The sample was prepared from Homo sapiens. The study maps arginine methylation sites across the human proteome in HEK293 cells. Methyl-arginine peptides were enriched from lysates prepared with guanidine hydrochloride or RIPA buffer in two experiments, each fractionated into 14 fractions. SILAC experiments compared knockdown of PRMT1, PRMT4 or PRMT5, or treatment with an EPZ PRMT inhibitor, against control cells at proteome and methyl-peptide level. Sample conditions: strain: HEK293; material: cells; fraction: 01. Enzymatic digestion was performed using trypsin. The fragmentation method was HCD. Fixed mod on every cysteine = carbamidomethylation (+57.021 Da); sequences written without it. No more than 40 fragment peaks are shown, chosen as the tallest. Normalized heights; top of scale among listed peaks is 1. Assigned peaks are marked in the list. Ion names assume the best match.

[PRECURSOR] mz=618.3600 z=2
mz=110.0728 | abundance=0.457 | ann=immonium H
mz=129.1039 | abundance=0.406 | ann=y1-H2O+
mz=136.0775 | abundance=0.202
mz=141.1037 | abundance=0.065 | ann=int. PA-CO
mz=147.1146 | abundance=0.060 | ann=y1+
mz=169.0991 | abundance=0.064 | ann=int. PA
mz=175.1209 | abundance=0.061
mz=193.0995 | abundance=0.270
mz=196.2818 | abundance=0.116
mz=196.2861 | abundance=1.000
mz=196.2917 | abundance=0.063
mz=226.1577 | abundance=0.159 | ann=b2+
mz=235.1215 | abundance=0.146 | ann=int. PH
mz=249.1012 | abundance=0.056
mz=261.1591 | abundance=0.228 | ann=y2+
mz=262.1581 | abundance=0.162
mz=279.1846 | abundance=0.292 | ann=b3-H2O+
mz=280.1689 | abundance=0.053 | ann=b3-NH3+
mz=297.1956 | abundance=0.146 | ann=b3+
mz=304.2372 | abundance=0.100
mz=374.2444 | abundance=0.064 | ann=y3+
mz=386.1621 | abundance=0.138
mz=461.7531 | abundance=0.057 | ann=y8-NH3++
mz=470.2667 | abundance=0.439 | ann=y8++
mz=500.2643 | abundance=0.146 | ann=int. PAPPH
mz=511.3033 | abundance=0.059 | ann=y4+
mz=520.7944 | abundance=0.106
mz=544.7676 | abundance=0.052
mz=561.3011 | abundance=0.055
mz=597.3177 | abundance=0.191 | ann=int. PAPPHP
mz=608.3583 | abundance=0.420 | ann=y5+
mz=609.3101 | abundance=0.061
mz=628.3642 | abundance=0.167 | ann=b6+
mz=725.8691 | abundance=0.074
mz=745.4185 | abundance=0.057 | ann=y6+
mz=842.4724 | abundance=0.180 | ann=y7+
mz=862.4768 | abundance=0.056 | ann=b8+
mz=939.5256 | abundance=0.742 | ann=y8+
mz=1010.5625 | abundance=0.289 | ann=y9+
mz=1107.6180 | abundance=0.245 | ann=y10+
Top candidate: KPAPPHPHLNK
Probability: 0.99
Theoretical neutral mass: 1234.6935 Da
Mass error: +9.7 ppm
Cleavages seen: 10 of 10
Protein's organism: Homo sapiens
Precursor neutral mass: 1234.705 Da